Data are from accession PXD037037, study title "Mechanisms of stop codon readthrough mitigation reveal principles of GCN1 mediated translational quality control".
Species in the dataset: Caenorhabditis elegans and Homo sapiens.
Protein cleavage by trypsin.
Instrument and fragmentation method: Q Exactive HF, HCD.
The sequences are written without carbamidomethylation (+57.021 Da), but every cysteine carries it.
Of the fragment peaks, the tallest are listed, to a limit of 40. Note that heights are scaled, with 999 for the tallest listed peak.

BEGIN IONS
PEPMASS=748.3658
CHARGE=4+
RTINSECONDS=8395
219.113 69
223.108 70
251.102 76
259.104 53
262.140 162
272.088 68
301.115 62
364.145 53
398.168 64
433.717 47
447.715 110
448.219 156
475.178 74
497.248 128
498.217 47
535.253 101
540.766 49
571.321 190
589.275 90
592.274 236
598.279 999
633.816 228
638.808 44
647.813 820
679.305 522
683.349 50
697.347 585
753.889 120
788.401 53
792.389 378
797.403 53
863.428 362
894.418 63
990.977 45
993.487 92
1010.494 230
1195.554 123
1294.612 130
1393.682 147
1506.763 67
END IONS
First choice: SLTGHNHFVSDVVISSDGQFALSGSWDK, probability 0.99
Chemical formula: C132H196N36O44
Monoisotopic mass: 2989.4206 Da
Taxon: Caenorhabditis elegans
Observed mass: 2989.434 Da
Stretches of unproven order: S1-F8, S16-Q19, D27-K28
Peak labels:
598.279: b11(2+)
647.813: b12(2+)
697.347: b13(2+)
679.305: y6
792.389: y7
863.428: y8
592.274: y5
1010.494: y9
262.140: y2
448.219: y3
1393.682: b13
1294.612: b12
497.248: b9(2+)
1195.554: b11
753.889: b14(2+)
447.715: b8(2+)
535.253: y4
993.487: b9
589.275: b11-H2O(2+)
219.113: internal FA
1506.763: b14
894.418: b8
301.115: internal DGQ
797.403: b15(2+)
788.401: b15-H2O(2+)
540.766: b10(2+)
990.977: b19(2+)
638.808: b12-H2O(2+)